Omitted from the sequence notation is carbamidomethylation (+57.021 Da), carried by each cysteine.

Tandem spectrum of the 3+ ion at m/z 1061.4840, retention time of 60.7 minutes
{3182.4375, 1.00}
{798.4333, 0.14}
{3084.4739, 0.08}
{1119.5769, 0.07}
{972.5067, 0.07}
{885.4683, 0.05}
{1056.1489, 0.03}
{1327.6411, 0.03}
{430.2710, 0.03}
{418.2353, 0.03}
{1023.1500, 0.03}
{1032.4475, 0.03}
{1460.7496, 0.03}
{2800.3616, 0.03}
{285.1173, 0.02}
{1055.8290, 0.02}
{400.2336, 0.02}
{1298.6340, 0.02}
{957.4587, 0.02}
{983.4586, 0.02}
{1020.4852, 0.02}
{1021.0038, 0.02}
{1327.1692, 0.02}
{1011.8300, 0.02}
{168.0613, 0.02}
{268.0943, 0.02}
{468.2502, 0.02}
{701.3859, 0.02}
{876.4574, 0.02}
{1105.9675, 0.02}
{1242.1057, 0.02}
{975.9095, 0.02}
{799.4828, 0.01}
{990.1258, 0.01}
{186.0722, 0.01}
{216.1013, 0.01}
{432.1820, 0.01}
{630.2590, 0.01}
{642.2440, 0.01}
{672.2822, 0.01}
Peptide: SQS[Phospho]FGGGGGGATVHSHAFNNLFSSPPSSPVSK (likely, 75%); else S[Phospho]QSFGGGGGGATVHSHAFNNLFSSPPSSPVSK (long shot, 15%)
The doubt is over which residue is modified.
Observed mass: 3181.430 Da
Assigned peaks (first sequence):
m/z 3182.4375: precursor+
m/z 798.4333: y8+
m/z 1119.5769: y11+
m/z 972.5067: y10+
m/z 885.4683: y9+
m/z 430.2710: y4+
m/z 1032.4475: b21++
m/z 1460.7496: y14+
m/z 2800.3616: y29+
m/z 285.1173: b3-H3PO4+
m/z 1055.8290: precursor-NH3+++
m/z 1298.6340: y27++
m/z 983.4586: b21-H3PO4++
m/z 1020.4852: y19++
m/z 1327.1692: y28++
m/z 468.2502: internal-PSSPV
m/z 701.3859: y7+
m/z 1105.9675: b22++
m/z 975.9095: b20++
m/z 216.1013: b2+
m/z 432.1820: b4-H3PO4+

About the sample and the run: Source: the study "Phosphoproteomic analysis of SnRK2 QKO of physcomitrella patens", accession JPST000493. Conditions of this sample: organism: Physcomitrella patens. Enzymatic digestion was performed using trypsin. Source instrument: TripleTOF 5600.